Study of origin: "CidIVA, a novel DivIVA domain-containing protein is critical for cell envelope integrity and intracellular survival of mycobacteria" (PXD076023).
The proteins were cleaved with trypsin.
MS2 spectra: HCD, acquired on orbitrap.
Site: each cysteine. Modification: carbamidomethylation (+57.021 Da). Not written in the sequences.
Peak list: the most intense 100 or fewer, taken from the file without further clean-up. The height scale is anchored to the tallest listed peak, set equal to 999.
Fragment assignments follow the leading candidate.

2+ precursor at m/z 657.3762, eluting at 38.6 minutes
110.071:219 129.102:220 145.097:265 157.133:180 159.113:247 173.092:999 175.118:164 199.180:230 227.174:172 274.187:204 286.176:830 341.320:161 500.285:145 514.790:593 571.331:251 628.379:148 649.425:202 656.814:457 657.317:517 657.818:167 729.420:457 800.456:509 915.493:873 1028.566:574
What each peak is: y(1) +R = 175.118, y(2) +V = 274.187, y(4) +PE = 500.285, y(5) +K = 628.379, y(6) +T = 729.420, y(7) +A = 800.456, y(8) +D = 915.493, y(9) +L = 1028.566, y(9)^2 = 514.790, y(10)^2 +I = 571.331, b(2) +TA = 173.092, b(3) +I = 286.176, a(2) = 145.097, internal-IL-28 = 199.180, internal-IL = 227.174
Possible peptides:
#1 TAILDATKPEVR (99%)
Modifications: none | Precursor mass error: +2.1 ppm